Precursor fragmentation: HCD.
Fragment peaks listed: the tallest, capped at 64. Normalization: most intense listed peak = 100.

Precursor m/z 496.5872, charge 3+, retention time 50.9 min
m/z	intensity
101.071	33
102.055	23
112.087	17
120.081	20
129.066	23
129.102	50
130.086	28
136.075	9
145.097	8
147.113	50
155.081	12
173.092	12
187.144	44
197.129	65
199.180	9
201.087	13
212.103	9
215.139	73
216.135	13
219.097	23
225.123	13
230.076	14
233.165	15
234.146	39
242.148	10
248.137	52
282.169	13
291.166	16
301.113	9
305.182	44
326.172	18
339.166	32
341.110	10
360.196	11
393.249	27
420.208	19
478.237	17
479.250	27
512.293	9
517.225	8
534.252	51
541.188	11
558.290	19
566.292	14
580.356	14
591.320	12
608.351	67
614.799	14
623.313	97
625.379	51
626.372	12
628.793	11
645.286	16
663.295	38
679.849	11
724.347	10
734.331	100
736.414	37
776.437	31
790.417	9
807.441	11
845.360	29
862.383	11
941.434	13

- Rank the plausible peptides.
  ELNRLQAENDASK (99%)

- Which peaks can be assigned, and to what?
  101.071 [Imm-Q] | 102.055 [a1] | 112.087 [Imm-R-NH3] | 129.102 [y1-H2O] | 130.086 [y1-NH3] | 147.113 [y1] | 173.092 [int AE-CO] | 201.087 [int AE] | 215.139 [a2] | 216.135 [y2-H2O] | 225.123 [b2-H2O] | 230.076 [int ND] | 234.146 [y2] | 242.148 [int LQ] | 248.137 [b4-H2O^2] | 301.113 [int NDA] | 305.182 [y3] | 339.166 [b3-H2O] | 420.208 [y4] | 512.293 [int NRLQ] | 517.225 [y5-NH3] | 534.252 [y5] | 566.292 [y10^2] | 608.351 [b5-H2O] | 614.799 [y11-NH3^2] | 623.313 [y11^2] | 645.286 [y6-H2O] | 663.295 [y6] | 679.849 [y12^2] | 734.331 [y7] | 736.414 [b6-H2O] | 807.441 [b7-H2O] | 845.360 [y8-NH3] | 862.383 [y8]

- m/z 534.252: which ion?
  The peak at m/z 534.252 comes from y5, that is, the last 5 residues (NDASK), charge 1+.

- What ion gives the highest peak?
  m/z 734.331, ion y7, the last 7 residues (AENDASK), charge 1+.

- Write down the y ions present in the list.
  y1, y2, y3, y4, y5, y6, y7, y8, y10, y11 and y12.